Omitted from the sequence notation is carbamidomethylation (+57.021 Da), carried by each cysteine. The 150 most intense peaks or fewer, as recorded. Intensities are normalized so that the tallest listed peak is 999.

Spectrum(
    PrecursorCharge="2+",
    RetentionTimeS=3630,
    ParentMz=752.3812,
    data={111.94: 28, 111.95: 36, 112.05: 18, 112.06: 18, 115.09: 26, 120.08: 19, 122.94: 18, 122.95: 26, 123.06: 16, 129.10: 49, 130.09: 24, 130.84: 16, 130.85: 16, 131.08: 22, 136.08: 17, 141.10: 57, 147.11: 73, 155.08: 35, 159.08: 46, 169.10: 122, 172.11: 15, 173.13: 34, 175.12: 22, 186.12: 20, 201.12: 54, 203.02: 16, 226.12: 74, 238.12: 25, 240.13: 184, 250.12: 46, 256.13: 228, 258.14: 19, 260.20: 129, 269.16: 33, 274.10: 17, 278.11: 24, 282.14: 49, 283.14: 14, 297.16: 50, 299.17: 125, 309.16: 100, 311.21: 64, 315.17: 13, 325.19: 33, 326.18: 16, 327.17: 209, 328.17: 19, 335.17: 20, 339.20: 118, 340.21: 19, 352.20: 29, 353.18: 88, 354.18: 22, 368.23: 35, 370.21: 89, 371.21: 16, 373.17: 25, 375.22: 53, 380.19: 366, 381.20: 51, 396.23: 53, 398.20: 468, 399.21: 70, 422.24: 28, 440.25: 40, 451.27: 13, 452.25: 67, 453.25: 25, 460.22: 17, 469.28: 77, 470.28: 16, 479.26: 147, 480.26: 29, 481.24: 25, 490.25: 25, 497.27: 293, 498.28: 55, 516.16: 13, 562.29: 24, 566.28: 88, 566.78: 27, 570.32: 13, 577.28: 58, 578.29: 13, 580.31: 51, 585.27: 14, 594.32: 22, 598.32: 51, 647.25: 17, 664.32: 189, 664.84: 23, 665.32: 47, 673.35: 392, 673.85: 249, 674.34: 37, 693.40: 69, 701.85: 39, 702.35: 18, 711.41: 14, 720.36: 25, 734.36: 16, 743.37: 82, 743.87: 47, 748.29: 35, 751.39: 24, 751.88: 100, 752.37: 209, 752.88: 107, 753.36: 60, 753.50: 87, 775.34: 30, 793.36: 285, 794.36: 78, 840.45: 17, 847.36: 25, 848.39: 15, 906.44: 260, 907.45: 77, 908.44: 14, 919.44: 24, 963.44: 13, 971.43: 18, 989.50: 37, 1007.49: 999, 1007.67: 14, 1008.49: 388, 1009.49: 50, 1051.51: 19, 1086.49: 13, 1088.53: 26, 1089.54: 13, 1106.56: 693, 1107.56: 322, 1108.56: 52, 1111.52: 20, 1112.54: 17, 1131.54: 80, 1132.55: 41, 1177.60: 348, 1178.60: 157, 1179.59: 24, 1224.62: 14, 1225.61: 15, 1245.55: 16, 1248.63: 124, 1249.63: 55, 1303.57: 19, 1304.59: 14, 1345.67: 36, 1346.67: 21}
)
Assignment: TGPAAVTIESSDDLK - 99%
PTMs: none; Elemental formula: C63H106N16O26; Backbone bonds with an ion: 14 of 14; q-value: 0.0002
Peak identities:
y1 147.11
y2 260.20
y3 375.22
y4 490.25
y5 577.28
y6 664.32
y7 793.36
y8 906.44
y9 1007.49
y10 1106.56
y11 1177.60
y12 1248.63
y13++ 673.35
y14++ 701.85
b2 159.08
b3 256.13
b4 327.17
b5 398.20
b6 497.27
b7 598.32
b9 840.45
y1-H2O 129.10
y1-NH3 130.09
y7-H2O 775.34
y13-NH3++ 664.84
b3-H2O 238.12
b4-H2O 309.16
b5-H2O 380.19
b6-H2O 479.26
b7-H2O 580.31
b8-H2O 693.40
b12-H2O 1111.52
a2 131.08
a4 299.17
a5 370.21
a6 469.28
prec-H2O++ 743.37
int PA-CO 141.10
int GP 155.08
int PA 169.10
int VT-CO 173.13
int VT 201.12
int GPA 226.12
int PAA 240.13
int GPAA 297.16
int PAAV 339.20
int PAAVT 440.25
b4 M+1 328.17
int PAAV M+1 340.21
a5 M+1 371.21
b5-H2O M+1 381.20
b5 M+1 399.21
a6 M+1 470.28
b6-H2O M+1 480.26
b6 M+1 498.28
y5 M+1 578.29
y6 M+1 665.32
y13++ M+1 673.85
y13++ M+2 674.34
y14++ M+1 702.35
prec-H2O++ M+1 743.87
y7 M+1 794.36
y8 M+1 907.45
y9 M+1 1008.49
y9 M+2 1009.49
y10 M+1 1107.56
y10 M+2 1108.56
y11 M+1 1178.60
y11 M+2 1179.59
y12 M+1 1249.63

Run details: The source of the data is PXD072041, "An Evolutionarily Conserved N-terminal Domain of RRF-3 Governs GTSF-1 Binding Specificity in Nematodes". Organisms in this study: Caenorhabditis briggsae and Pristionchus pacificus. Sample conditions: material: whole animals (gravid adults); genotype: wild type; treatment: IgG control (rabbit IgG); time: adult; extract: immunoprecipitation. Proteins were cut into peptides with trypsin. Run on Q Exactive Plus, fragmented with HCD.